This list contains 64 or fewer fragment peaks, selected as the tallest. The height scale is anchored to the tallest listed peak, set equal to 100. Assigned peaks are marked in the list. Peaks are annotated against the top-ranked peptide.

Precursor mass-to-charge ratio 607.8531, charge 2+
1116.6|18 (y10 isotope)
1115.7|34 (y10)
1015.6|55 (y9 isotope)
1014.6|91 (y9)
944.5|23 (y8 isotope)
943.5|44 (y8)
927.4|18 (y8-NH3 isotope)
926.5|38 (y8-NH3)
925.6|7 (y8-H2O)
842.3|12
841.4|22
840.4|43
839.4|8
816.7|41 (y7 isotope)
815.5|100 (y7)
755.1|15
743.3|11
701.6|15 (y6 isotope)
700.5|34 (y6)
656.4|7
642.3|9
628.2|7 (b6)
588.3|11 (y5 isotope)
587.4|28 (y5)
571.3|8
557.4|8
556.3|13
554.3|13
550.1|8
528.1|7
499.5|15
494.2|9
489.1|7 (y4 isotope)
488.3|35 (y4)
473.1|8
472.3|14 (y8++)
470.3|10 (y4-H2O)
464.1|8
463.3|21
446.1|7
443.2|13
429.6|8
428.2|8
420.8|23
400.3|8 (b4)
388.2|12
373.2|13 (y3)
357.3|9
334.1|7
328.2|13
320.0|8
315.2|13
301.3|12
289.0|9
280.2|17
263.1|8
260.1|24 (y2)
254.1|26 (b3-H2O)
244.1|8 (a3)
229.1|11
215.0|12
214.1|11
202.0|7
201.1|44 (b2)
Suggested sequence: VTAQDLVDIIK (confident, 99%)
PTMs: none
Formula: C54H95N13O18
Calculated monoisotopic mass: 1213.6918 Da
Cleavages seen: 9 of 10
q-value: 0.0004
Neutral mass: 1213.692 Da

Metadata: The origin of the sample is Arabidopsis thaliana. Recorded for this sample: genotype: DCS6 overexpression (YFP tag); treatment: immunoprecipitation bait DCS6 (YFP tag). enzyme=trypsin. Acquisition: HCD on Orbitrap Fusion. Fragment masses are of low resolution, good to about 0.5 m/z.